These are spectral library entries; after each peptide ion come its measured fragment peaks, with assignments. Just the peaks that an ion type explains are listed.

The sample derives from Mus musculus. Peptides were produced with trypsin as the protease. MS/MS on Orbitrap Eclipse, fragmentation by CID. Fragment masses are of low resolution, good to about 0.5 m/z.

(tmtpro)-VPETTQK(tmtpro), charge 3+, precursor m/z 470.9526
290.3 [355] <y2++>;
340.8 [326] <y3++>;
366.3 [78] <b4++>;
391.4 [125] <y4++>;
404.3 [208] <b1>;
405.4 [29] <b1 iso1>;
407.9 [999] <b5-H2O++>;
416.9 [258] <b5++>;
451.3 [818] <y1>;
452.5 [181] <y1 iso1>;
456.3 [79] <y5++>;
464.9 [277] <p-H2O+++>;
480.9 [202] <b6++>;
579.4 [403] <y2>;
630.3 [158] <b3>;
731.6 [279] <b4>;
832.5 [177] <b5>;
833.5 [39] <b5 iso1>
Est. probability: 99%